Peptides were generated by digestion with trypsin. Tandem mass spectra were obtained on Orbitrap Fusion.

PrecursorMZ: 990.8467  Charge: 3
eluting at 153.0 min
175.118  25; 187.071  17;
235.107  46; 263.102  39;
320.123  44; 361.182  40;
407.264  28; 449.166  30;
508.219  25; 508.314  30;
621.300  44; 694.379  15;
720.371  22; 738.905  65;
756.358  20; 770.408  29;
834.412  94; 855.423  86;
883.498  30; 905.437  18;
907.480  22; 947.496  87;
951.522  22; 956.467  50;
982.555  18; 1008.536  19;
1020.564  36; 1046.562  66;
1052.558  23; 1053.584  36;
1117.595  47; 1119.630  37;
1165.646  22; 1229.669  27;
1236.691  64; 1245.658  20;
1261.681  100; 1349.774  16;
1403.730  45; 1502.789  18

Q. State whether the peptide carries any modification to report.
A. Yes (oxidation on M25).

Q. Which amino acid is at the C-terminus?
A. R, that is, arginine.

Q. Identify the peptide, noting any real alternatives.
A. DFGEPPLVTPSSQIVGTQAVLNVIM(+15.99)GER (confidence 0.99)

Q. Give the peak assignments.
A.
| m/z | ion |
|---|---|
| 1261.68 | y24++ |
| 834.41 | y7 |
| 947.50 | y8 |
| 855.42 | b8 |
| 1046.56 | y9 |
| 956.47 | b9 |
| 1117.60 | y10 |
| 235.11 | a2 |
| 1403.73 | y13 |
| 621.30 | y5 |
| 320.12 | b3 |
| 361.18 | y3 |
| 263.10 | b2 |
| 449.17 | b4 |
| 883.50 | y8-CH4SO |
| 508.31 | int PPLVT |
| 770.41 | y7-CH4SO |
| 407.26 | int PPLV |
| 175.12 | y1 |
| 508.22 | y4 |
| 907.48 | y17-NH3++ |
| 720.37 | y6 |
| 1245.66 | y11 |
| 756.36 | b7 |
| 1502.79 | y14 |
| 187.07 | int GE |